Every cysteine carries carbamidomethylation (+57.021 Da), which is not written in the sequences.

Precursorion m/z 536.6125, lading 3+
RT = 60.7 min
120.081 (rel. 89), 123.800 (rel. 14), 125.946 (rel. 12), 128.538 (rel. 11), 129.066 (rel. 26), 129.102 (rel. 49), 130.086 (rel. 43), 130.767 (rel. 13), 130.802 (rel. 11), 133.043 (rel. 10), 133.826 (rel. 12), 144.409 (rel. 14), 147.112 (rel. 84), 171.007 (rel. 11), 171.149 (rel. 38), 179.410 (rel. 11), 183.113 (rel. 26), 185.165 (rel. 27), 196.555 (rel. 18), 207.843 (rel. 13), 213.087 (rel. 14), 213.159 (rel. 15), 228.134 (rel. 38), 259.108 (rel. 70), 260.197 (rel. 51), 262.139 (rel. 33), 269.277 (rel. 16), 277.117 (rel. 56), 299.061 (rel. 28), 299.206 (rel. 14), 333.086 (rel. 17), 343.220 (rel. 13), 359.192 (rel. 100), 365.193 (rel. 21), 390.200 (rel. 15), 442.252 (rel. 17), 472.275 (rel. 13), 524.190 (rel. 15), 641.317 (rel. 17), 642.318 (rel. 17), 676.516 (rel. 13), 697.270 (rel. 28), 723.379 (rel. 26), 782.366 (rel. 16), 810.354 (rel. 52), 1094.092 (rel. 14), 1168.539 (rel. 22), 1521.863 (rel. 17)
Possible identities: {"GAVVIDCGINHIPDK": 0.99}
Modified residues: only the fixed ones | Formula: C69H114N20O22S | Mass error: +1.2 ppm | Bonds covered: 9 of 14 | Protein: C-1-tetrahydrofolate synthase, cytoplasmic (MTHFD1, A0A671XDP8) | Residues: 229-243 | Taxon: Sparus aurata
Explained peaks: {"359.192": "y3+", "147.112": "y1+", "129.102": "y1-H2O+", "130.086": "y1-NH3+", "228.134": "b3+", "262.139": "y2+", "723.379": "y6+", "129.066": "b2+", "1168.539": "y10+", "365.193": "INH internal", "333.086": "DCG internal", "641.317": "y11++", "472.275": "y4+", "133.043": "C(cam) immonium"}

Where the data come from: The sample was taken from Sparus aurata. Experimental condition: material: liver; trial: net handling; time: 45 days. Enzyme used for proteolysis: trypsin. Data were collected on Q Exactive.